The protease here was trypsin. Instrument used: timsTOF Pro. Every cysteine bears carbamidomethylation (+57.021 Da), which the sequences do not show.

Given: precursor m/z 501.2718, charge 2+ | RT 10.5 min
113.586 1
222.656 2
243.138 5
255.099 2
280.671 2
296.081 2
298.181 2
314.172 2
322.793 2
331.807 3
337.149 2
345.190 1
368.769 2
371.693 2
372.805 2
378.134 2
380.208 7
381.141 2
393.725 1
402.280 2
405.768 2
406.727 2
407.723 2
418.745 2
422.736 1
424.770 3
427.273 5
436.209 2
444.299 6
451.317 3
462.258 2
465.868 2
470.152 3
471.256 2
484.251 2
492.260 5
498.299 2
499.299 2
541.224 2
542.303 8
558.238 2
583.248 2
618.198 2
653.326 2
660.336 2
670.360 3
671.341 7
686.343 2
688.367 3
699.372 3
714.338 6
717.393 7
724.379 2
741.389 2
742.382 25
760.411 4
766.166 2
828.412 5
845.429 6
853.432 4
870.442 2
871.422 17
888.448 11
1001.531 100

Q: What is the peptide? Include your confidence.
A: LEAEDRLR
Posterior probability: 99%
Other possibilities: none close

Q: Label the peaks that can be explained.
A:
1001.531 precursor
742.382 y6-NH3
871.422 y7-NH3
888.448 y7
542.303 y4-NH3
671.341 y5-NH3
380.208 y6²⁺
444.299 y3
714.338 b6
492.260 precursor-H2O²⁺
427.273 y3-NH3
243.138 b2
670.360 y5-H2O
688.367 y5
558.238 b5
686.343 a6
371.693 y6-NH3²⁺
741.389 y6-H2O
436.209 y7-NH3²⁺
870.442 y7-H2O
314.172 b3

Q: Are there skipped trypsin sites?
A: Cleavage was missed after R6, for a total of 1.

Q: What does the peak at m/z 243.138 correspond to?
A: mz=243.138; ion=b2; description=the first 2 residues (LE), charge 1+

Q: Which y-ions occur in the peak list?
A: y3, y5, y6 and y7.